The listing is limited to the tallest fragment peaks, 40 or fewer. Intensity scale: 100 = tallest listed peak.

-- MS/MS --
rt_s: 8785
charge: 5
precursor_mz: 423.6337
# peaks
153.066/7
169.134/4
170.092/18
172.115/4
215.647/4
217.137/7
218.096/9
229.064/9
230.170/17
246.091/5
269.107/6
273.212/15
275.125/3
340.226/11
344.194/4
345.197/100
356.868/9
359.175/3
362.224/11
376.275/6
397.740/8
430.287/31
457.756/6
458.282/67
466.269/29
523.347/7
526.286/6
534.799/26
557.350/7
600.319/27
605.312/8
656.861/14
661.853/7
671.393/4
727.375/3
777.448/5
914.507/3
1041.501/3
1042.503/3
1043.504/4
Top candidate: (+229.16)-DIVNMLMHHDRFK(+229.16)
Probability: 0.99
Modifications: a TMT 6/10/11-plex tag on the N-terminus and a TMT 6/10/11-plex tag on K13; Chemical formula: C88[13C]8H154N24[15N]2O23S2; Precursor mass error: -0.4 ppm; Order taken from the database: none
Explained peaks:
345.197 → b1+
458.282 → b2+
430.287 → a2+
466.269 → y5++
600.319 → y7++
534.799 → y6++
230.170 → cleaved tag
656.861 → y8++
340.226 → y3++
218.096 → internal-NM-CO
356.868 → y6+++
397.740 → y4++
523.347 → y2+
557.350 → b3+
376.275 → y1+
457.756 → y5-NH3++
269.107 → internal-MH
526.286 → y6-NH3++
246.091 → internal-NM
777.448 → y4-NH3+
671.393 → b4+
275.125 → internal-HH
359.175 → internal-NML
914.507 → y5-NH3+

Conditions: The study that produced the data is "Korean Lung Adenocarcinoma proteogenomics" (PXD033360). The sample material stems from Homo sapiens. Conditions of this sample: material: lung tissue; clinical group: never-smoker lung adenocarcinoma without EGFR or ALK alteration; extract: tryptic peptides, high-pH reversed-phase fraction, global proteome; fraction: 1. Digested with trypsin. Instrument = Q Exactive; fragmentation = HCD.